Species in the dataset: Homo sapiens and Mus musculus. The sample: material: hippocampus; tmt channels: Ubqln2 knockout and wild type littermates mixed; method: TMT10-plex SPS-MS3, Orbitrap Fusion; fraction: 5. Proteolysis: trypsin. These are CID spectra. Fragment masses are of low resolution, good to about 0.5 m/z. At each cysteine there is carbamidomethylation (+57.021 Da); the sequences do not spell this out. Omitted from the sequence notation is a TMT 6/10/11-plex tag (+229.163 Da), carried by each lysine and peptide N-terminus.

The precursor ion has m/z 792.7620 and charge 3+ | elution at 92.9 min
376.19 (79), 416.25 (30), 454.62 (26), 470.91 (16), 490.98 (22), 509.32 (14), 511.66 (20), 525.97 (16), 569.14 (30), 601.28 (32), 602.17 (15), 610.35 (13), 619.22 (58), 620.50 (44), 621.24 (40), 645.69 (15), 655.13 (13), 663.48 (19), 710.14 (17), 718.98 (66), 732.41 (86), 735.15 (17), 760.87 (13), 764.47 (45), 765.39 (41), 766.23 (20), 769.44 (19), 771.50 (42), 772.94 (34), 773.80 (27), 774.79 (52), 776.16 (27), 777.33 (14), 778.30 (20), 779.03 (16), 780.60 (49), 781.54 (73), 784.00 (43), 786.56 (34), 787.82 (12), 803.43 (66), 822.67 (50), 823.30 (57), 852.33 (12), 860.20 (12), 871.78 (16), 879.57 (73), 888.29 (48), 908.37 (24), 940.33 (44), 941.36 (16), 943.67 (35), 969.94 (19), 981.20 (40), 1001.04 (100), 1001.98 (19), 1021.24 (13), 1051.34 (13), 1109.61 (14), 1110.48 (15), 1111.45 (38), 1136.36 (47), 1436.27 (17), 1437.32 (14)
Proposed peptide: ADLQNHLDTAQHALQDK
Estimated probability: 99%
Alternatives: none in contention
Mods: only the fixed ones; Elemental formula: C96[13C]8H168N28[15N]2O33; Theoretical neutral mass: 2375.2599 Da; Share of listed intensity explained: 52%; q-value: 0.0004; Species: Mus musculus; Residues whose order the peaks leave open: A1-D2, L3-Q4, L7-D8, T9-A10
Fragment annotation: {"376.19": "y1", "416.25": "b2", "454.62": "b6^2", "470.91": "y6^2", "490.98": "y2", "569.14": "b8^2", "610.35": "b9-H2O^2", "619.22": "y3 or b9^2", "621.24": "y9^2", "655.13": "b10^2", "718.98": "b11^2", "732.41": "y4", "735.15": "y11^2", "771.50": "b5", "778.30": "b12-H2O^2", "787.82": "b12^2", "803.43": "y5", "823.30": "b13^2", "860.20": "y13^2", "879.57": "b14^2", "908.37": "b6", "940.33": "y6", "941.36": "y6+i", "943.67": "b15^2", "981.20": "y15^2", "1001.04": "b16^2", "1136.36": "b8"}